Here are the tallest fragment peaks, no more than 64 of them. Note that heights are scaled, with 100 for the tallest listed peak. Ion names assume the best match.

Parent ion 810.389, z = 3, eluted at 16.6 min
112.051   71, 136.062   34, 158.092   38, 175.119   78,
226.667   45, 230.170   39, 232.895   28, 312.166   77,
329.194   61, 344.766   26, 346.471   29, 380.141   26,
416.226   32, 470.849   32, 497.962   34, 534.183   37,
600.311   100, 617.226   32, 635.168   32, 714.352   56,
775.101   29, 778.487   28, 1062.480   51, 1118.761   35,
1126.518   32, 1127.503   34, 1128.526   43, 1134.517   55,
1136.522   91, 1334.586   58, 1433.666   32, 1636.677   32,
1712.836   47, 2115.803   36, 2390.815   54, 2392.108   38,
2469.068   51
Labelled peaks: 175.12 is y1 +R; 329.19 is y3 +PG; 416.23 is y4 +S; 600.31 is y6 +PS; 714.35 is y7 +N; 1062.48 is y11; 1334.59 is y14 +SNA; 1433.67 is y15 +V; 158.09 is y1-NH3; 312.17 is y3-NH3
Rank 1: [TMTpro]-SSRMETVSNASSSSNPSSPGR
Est. probability: 0.90
Modified residues: a TMTpro tag on the N-terminus
Formula: C89[13C]7H162N30[15N]2O39S
Theoretical neutral mass: 2428.1573 Da
Bond coverage: 8 of 20
Taxon: Homo sapiens
Residues whose order the peaks leave open: S1-T6, S8-A10, P16-S17, P19-G20

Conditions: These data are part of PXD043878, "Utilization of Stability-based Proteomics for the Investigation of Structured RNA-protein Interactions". Source organism: Homo sapiens. Experimental condition: strain: LNCaP; material: nuclear lysate. Digested with trypsin. Spectra were acquired by HCD fragmentation; the instrument was Orbitrap Exploris 480.